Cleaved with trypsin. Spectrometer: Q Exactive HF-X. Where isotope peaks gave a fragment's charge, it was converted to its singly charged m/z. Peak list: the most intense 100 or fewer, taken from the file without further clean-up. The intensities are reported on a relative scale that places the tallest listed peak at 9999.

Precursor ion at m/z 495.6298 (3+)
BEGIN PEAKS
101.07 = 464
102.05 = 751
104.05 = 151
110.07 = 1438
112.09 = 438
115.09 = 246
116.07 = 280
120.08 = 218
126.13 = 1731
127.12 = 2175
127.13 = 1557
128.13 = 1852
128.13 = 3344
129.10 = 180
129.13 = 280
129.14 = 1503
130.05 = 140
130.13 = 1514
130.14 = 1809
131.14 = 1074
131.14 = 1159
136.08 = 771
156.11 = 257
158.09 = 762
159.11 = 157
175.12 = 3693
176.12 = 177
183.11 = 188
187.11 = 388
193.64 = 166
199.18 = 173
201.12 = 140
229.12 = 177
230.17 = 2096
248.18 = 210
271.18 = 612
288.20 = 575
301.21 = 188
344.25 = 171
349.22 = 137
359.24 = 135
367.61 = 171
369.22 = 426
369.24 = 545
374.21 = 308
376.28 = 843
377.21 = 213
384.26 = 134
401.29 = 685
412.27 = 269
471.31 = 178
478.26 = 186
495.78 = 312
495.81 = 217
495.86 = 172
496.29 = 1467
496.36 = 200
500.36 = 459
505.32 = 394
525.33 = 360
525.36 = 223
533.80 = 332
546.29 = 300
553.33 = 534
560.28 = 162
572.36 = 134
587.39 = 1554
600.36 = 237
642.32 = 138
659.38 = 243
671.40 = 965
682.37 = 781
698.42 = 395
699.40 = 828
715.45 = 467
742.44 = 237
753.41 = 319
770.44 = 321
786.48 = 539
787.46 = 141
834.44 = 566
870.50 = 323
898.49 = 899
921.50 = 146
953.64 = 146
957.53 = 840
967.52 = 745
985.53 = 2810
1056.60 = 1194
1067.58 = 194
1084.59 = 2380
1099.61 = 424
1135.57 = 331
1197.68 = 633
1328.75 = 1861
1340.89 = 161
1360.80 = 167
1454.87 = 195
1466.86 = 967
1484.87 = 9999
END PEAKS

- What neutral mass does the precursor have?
  1483.868 Da = 3 × (m/z − 1.00728).

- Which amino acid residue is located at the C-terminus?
  R = arginine.

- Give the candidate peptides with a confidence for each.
  [+229.1629]-RPSEAQSVILR
Reliability: firm, 99%
Lower-ranked matches: none found

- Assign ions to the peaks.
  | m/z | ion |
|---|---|
| 101.07 | Q immonium |
| 102.05 | E immonium |
| 112.09 | R-17 immonium |
| 126.13 | reporter ion |
| 127.12 | reporter ion |
| 127.13 | reporter ion |
| 128.13 | reporter ion |
| 128.13 | reporter ion |
| 129.13 | reporter ion |
| 129.14 | reporter ion |
| 130.13 | reporter ion |
| 130.14 | reporter ion |
| 131.14 | reporter ion |
| 131.14 | reporter ion |
| 158.09 | y1-17 |
| 175.12 | y1 |
| 176.12 | y1 13C |
| 193.64 | b1(2+) |
| 230.17 | whole tag |
| 271.18 | y2-17 |
| 288.20 | y2 |
| 349.22 | y6-18(2+) |
| 377.21 | b5-17(2+) |
| 384.26 | y3-17 |
| 401.29 | y3 |
| 500.36 | y4 |
| 533.80 | b8-18(2+) |
| 553.33 | b3-17 |
| 587.39 | y5 |
| 671.40 | a4 |
| 682.37 | b4-17 |
| 698.42 | y6-17 |
| 699.40 | b4 |
| 715.45 | y6 |
| 742.44 | a5 |
| 753.41 | b5-17 |
| 770.44 | b5 |
| 786.48 | y7 |
| 870.50 | a6 |
| 898.49 | b6 |
| 957.53 | a7 |
| 967.52 | b7-18 |
| 985.53 | b7 |
| 1056.60 | a8 |
| 1067.58 | b8-17 |
| 1084.59 | b8 |
| 1099.61 | y10 |
| 1197.68 | b9 |
| 1484.87 | prec |

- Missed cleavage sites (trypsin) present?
  The peptide contains none.

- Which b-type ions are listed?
  b1, b4, b5, b6, b7, b8 and b9.

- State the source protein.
  Protein DENND6A (DENND6A, Q8IWF6), residues 427 to 437.